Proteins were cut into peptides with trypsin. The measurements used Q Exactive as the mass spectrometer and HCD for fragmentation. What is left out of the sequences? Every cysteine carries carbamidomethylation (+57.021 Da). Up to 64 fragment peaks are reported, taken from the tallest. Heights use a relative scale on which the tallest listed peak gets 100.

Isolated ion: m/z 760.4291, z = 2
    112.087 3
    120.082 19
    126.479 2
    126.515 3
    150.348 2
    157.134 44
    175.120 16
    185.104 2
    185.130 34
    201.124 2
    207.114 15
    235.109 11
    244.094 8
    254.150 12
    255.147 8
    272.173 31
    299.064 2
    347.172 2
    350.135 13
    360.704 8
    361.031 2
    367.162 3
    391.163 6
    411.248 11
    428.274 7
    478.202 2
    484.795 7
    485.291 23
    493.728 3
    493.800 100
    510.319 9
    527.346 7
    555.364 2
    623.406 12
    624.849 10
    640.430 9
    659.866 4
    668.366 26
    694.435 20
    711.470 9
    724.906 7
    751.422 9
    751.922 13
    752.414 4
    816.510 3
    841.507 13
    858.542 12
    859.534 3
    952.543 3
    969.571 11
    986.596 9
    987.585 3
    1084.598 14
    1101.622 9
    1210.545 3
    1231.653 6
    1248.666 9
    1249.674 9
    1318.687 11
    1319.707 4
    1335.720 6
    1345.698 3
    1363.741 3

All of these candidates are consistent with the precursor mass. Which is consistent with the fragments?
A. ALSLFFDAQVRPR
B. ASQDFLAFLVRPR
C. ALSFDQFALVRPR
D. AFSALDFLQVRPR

Candidate C. Ion matches (b and y): 10 for A, 9 for B, 16 for C and 7 for D.

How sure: 99%
Annotated peaks: 112.087 imm. R-NH3; 120.082 imm. F; 157.134 a2; 175.120 y1; 185.130 b2; 201.124 LS internal; 207.114 SF-CO internal; 235.109 SF internal; 244.094 DQ internal; 254.150 b3-H2O; 255.147 y2-NH3; 272.173 y2; 347.172 QFA internal; 350.135 SFD internal; 391.163 FDQ internal; 411.248 y3-NH3; 428.274 y3; 485.291 y8-NH3^2; 493.800 y8^2; 510.319 y4-NH3; 527.346 y4; 623.406 y5-NH3; 624.849 b11^2; 640.430 y5; 668.366 y11^2; 694.435 y6-NH3; 711.470 y6; 724.906 y12^2; 751.422 parent-H2O^2; 751.922 parent-NH3^2; 841.507 y7-NH3; 858.542 y7; 969.571 y8-NH3; 986.596 y8; 1084.598 y9-NH3; 1101.622 y9; 1231.653 b11-NH3; 1248.666 b11; 1249.674 b11 13C; 1318.687 y11-NH3; 1335.720 y11